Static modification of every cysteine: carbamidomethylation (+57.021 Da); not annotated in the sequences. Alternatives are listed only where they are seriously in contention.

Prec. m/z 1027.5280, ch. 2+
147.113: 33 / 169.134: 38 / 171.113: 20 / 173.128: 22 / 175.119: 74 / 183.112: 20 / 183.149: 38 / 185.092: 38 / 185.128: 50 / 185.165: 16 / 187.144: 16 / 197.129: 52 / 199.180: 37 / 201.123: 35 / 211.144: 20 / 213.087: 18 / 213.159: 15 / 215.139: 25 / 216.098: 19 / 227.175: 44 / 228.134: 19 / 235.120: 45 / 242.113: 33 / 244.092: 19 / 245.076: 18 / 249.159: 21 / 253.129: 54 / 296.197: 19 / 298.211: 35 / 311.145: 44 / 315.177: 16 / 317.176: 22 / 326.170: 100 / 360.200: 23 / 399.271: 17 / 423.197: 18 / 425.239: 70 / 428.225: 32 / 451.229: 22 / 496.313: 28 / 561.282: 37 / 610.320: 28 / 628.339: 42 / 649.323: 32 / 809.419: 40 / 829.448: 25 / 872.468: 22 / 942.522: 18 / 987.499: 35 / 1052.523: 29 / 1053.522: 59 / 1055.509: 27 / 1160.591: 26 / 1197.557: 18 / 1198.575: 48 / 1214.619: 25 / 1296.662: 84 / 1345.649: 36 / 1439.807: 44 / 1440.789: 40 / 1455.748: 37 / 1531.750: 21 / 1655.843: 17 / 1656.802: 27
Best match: VPIDVNAMNIDLMSISGHK, very strong, 99%
Calculated monoisotopic mass: 2053.0336 Da; Mass error: +3.8 ppm; Precursor neutral mass: 2053.041 Da; Residues the ladder does not order: V1-P2, I3-D4, V5-A7, N9-I10, L12-M13, S14-I15, S16-H18
Interpreted peaks: 425.24 = b4, 197.13 = b2, 628.34 = y6, 169.13 = a2, 1345.65 = y12, 987.50 = y9, 147.11 = y1, 428.23 = y4, 1214.62 = y11, 872.47 = y8

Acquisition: Sample from Schistosoma mansoni. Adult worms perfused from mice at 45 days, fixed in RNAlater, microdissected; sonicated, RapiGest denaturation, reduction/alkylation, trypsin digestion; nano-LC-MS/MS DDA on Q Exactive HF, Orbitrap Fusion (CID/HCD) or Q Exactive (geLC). Conditions of this sample: material: male head; time: adult, 45 days after mouse infection; sex: male. Digestion protease: trypsin.